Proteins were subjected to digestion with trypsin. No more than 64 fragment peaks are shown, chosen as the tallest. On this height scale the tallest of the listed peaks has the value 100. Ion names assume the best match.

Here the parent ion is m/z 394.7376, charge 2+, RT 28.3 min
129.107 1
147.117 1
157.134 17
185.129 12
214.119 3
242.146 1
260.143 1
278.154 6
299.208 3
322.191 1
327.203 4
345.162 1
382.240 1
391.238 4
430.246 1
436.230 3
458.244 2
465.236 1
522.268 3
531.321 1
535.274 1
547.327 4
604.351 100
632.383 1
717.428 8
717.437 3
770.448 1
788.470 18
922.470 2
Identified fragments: [(278.154, "y2 +MK"), (391.238, "y3 +I"), (547.327, "y5 +GV"), (604.351, "y6 +G"), (717.428, "y7 +L"), (185.129, "b2 +AL"), (242.146, "b3 +G"), (260.143, "y2-H2O"), (157.134, "a2"), (788.470, "precursor"), (214.119, "internal GGV"), (327.203, "internal LGGV")]
Match: ALGGVIMK
Reliability: confident, 99%
Modified residues: none | Elemental formula: C35H65N9O9S | Theoretical neutral mass: 787.4626 Da | Precursor error: -2.5 ppm | Explained intensity: 86% | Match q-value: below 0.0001 | Observed mass: 787.461 Da